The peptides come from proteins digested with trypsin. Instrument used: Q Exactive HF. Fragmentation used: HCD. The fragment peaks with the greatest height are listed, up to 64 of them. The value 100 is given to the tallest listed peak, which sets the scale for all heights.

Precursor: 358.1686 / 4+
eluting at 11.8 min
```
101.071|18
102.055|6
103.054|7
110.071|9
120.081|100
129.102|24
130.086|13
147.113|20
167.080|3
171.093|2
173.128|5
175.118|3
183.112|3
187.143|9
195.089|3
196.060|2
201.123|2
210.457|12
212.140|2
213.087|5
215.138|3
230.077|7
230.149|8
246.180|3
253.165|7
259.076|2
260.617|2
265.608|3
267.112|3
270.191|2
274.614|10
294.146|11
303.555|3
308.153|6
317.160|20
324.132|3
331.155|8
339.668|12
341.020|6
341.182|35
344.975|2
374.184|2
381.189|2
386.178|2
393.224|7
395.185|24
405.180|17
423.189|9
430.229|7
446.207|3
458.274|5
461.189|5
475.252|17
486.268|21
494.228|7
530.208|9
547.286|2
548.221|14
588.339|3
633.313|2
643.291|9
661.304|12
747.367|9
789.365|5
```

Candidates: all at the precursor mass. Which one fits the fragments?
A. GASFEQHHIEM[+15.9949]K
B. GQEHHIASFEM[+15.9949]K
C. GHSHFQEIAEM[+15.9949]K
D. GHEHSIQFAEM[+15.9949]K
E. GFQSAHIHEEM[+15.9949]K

D - GHEHSIQFAEM[+15.9949]K. Looking at matched b and y ions, we get 3 for A, 3 for B, 5 for C, 13 for D and 3 for E.

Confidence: almost certain, 99%
Ions assigned: Q immonium 101.071, E immonium 102.055, H immonium 110.071, F immonium 120.081, y1-H2O 129.102, y1-NH3 130.086, y1 147.113, internal SI-CO 173.128, internal SI-H2O 183.112, b2 195.089, internal SI 201.123, y2-CH4SO 230.149, b5-H2O++ 265.608, b5++ 274.614, y2 294.146, b3 324.132, b6++ 331.155, b7-H2O++ 386.178, b7++ 395.185, y3-H2O 405.180, y3 423.189, y4-CH4SO 430.229, b4 461.189, y4 494.228, b5-H2O 530.208, b5 548.221, a6 633.313, b6-H2O 643.291, b6 661.304, b7 789.365